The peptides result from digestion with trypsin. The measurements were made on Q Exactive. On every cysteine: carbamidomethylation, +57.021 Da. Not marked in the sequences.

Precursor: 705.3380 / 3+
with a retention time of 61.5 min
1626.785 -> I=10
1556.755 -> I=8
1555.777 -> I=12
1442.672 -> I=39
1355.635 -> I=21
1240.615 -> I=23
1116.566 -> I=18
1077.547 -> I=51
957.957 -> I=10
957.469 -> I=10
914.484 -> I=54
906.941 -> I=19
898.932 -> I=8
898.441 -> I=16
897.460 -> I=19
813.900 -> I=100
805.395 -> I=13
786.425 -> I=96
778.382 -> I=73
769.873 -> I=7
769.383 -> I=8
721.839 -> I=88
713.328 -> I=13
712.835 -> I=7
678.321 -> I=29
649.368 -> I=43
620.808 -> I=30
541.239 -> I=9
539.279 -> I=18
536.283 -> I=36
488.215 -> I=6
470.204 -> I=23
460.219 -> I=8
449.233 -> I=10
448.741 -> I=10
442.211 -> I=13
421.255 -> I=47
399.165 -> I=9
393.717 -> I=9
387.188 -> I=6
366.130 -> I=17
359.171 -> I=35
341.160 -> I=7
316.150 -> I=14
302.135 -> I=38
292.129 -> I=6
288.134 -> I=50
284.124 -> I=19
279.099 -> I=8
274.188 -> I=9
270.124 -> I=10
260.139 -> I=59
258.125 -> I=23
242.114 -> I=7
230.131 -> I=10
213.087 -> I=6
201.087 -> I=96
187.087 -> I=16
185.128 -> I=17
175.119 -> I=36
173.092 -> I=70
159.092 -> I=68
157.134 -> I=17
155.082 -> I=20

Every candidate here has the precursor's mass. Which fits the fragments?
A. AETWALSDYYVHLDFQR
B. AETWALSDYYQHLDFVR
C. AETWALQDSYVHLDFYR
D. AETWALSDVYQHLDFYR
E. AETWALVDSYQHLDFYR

B
Count the b and y ions that match: 19 for A, 24 for B, 12 for C, 16 for D and 12 for E.

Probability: 0.99
Marked peaks: y1 175.119, y2 274.188, y3 421.255, y4 536.283, y5 649.368, y6 786.425, y6²⁺ 393.717, y7 914.484, y8 1077.547, y8²⁺ 539.279, y9 1240.615, y9²⁺ 620.808, y10 1355.635, y10²⁺ 678.321, y11 1442.672, y11²⁺ 721.839, y12²⁺ 778.382, y13 1626.785, y13²⁺ 813.900, y14²⁺ 906.941, y15²⁺ 957.469, b2 201.087, b3 302.135, b4 488.215, y7-NH3 897.460, y7-H2O²⁺ 448.741, y7-NH3²⁺ 449.233, y11-H2O²⁺ 712.835, y11-NH3²⁺ 713.328, y12-NH3²⁺ 769.873, b3-H2O 284.124, b4-H2O 470.204, b5-H2O 541.239, a2 173.092, a4 460.219, internal-AL-CO 157.134, internal-AL 185.128, internal-WA-CO 230.131, internal-WA 258.125, internal-TW-CO 260.139, internal-TW-H2O 270.124, internal-DY 279.099, internal-TW 288.134, internal-YQ 292.129, internal-LSD 316.150, internal-TWA-H2O 341.160, internal-TWA 359.171, internal-SDY 366.130, internal-ALSD 387.188, imm W 159.092, y15²⁺ isotope 957.957